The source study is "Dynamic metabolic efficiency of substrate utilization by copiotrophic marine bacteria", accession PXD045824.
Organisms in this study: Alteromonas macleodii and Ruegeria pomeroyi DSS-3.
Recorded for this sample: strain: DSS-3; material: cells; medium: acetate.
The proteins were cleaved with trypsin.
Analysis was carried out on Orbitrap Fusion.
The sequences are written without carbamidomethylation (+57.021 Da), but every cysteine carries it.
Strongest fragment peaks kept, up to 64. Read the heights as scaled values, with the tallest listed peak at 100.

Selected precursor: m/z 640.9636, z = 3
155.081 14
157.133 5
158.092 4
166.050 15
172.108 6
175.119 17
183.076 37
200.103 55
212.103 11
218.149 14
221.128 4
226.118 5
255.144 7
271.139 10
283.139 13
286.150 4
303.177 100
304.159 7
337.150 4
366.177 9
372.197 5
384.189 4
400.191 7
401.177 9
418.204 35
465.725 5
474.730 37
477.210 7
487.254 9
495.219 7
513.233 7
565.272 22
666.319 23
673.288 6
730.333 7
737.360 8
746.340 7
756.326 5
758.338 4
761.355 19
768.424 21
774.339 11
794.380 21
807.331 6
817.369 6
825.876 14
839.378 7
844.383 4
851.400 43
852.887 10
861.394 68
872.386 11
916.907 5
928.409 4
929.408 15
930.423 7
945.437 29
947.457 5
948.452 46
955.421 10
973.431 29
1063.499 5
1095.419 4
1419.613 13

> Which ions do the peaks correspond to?
y_1 +R at 175.119; y_3 +GA at 303.177; y_4 +N[+0.9840] at 418.204; y_5 +F at 565.272; y_5²⁺ at 283.139; y_6 +T at 666.319; y_7 +A at 737.360; y_8 +G at 794.380; y_9 +G at 851.400; y_10 +P at 948.452; y_10²⁺ at 474.730; y_15²⁺ at 761.355; y_16²⁺ +E at 825.876; y_17²⁺ +A at 861.394; b_2 +AQ at 200.103; b_3 +A at 271.139; b_7 at 758.338; b_8 +N at 872.386; b_9 +T at 973.431; y_1-NH3 at 158.092; y_3-NH3 at 286.150; y_4-H2O at 400.191; y_4-NH3 at 401.177; y_10-H2O²⁺ at 465.725; y_16-NH3²⁺ at 817.369; y_17-NH3²⁺ at 852.887; y_18-NH3²⁺ at 916.907; b_2-NH3 at 183.076; b_9-H2O at 955.421; a_2 at 172.108; a_9 at 945.437; internal PG at 155.081; internal PGG at 212.103; internal PGGAT at 384.189

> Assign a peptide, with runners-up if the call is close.
AQAESRDNTPGGATFN[+0.9840]GAR (99%)

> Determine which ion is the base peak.
m/z 303.177, ion y_3, the last 3 residues (GAR), charge 1+.

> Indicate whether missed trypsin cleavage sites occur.
1 found, after R6.

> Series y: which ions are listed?
y1, y3, y4, y5, y6, y7, y8, y9, y10, y15, y16 and y17.

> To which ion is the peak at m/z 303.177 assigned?
m/z 303.177 is labelled y_3, which refers to the last 3 residues (GAR), charge 1+.